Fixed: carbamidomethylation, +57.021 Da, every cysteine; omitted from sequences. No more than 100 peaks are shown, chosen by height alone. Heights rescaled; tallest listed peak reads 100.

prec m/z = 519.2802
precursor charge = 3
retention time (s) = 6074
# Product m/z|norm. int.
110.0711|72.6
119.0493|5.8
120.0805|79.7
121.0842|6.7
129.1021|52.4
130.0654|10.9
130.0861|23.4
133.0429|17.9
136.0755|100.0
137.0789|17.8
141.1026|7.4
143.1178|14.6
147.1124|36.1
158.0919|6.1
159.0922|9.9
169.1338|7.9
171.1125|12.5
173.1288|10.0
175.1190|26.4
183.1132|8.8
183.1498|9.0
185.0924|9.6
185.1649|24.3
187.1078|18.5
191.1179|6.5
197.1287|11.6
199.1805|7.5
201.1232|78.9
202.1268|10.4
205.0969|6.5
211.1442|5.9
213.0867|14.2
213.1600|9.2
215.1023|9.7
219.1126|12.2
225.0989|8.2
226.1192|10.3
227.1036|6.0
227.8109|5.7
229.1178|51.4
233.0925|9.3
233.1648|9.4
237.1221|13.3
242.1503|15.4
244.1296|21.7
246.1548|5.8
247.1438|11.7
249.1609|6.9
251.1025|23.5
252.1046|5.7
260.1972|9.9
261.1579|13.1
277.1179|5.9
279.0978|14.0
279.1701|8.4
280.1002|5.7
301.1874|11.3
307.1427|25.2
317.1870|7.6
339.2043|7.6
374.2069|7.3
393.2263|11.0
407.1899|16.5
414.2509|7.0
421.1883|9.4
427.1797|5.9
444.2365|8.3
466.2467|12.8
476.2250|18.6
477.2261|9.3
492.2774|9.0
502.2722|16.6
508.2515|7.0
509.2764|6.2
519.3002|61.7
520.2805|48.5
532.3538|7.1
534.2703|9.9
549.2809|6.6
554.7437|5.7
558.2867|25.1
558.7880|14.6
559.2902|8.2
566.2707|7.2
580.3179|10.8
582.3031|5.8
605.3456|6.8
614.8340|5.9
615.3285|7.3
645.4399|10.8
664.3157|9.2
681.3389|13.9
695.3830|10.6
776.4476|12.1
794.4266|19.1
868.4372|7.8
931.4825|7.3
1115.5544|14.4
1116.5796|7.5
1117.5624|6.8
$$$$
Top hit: VEVLPSHLFLCNK
Conf.: very high, 99%
Mods: only the fixed ones
Elemental formula: C71H114N18O19S
Matched intensity: 41%
Bonds covered: 10 of 12
Protein: Volume-regulated anion channel subunit LRRC8C (Lrrc8c, Q8R502)
Residues: 672-684
Observed mass: 1554.819 Da
Fragment assignments: 110.0711 [imm(H)], 120.0805 [imm(F)], 121.0842 [imm(F) isotope], 129.1021 [y1-H2O], 130.0861 [y1-NH3], 133.0429 [imm(C(cam))], 147.1124 [y1], 201.1232 [a2], 202.1268 [a2 isotope], 229.1178 [b2], 244.1296 [y2-NH3], 261.1579 [y2], 421.1883 [y3], 466.2467 [y7++], 534.2703 [y4], 549.2809 [y9-H2O++], 558.2867 [y9++], 558.7880 [y9++ isotope], 559.2902 [y9++ 2nd isotope], 582.3031 [int PSHLF], 614.8340 [y10++], 664.3157 [y5-NH3], 681.3389 [y5], 695.3830 [int PSHLFL], 794.4266 [y6], 931.4825 [y7], 1115.5544 [y9]

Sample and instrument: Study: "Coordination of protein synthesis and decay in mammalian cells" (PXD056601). The biological source of the sample is Mus musculus. Protein digestion was performed with trypsin. Instrument = Orbitrap Exploris 480; fragmentation = HCD.